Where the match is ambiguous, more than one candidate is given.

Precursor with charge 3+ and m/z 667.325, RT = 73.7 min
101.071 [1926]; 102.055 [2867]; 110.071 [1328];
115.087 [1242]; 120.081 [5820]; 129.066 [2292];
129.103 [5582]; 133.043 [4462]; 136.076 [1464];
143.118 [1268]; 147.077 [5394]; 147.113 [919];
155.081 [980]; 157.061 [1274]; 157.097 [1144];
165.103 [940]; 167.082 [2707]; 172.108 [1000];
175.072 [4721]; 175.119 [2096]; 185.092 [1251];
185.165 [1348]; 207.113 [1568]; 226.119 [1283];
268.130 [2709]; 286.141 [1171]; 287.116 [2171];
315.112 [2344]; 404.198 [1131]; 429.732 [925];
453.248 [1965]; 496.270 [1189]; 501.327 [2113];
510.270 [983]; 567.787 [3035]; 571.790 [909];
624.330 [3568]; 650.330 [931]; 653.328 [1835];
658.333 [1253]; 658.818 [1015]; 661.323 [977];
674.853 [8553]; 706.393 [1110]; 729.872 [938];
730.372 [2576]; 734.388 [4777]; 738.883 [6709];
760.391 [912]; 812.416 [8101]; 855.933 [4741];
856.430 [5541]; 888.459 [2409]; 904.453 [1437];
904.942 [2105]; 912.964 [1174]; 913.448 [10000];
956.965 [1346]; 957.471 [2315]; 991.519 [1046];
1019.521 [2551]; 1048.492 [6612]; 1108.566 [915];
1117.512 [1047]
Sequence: SSN(deam)SFQTLFENQN(deam)GRIR (very likely, 85%); else SSN(deam)SFQTLFEN(deam)QNGRIR (long shot, 10%)
Modifications: deamidation on N3 and deamidation on N13 | Formula: C84H130N26O31 | Calculated monoisotopic mass: 1998.9395 Da | Bonds covered: 11 of 16
Fragment annotation (first sequence): {"913.448": "y15++", "674.853": "y11++", "812.416": "y13++", "738.883": "y12++", "120.081": "imm. F", "856.430": "y14++ isotope", "147.077": "a2", "855.933": "y14++", "175.072": "b2", "624.330": "y10++", "567.787": "y9++", "102.055": "imm. E", "730.372": "y12-NH3++", "957.471": "y16++ isotope", "501.327": "y4", "175.119": "y1", "101.071": "imm. Q", "956.965": "y16++", "157.061": "b2-H2O", "661.323": "p-H2O+++", "729.872": "y12-H2O++", "429.732": "y7++"}

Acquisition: The sample: material: tempeh; extract: SDS lysate, S-Trap tryptic peptides. Cleavage enzyme: trypsin. Tandem mass spectra were obtained on Orbitrap Exploris 480 by means of HCD fragmentation.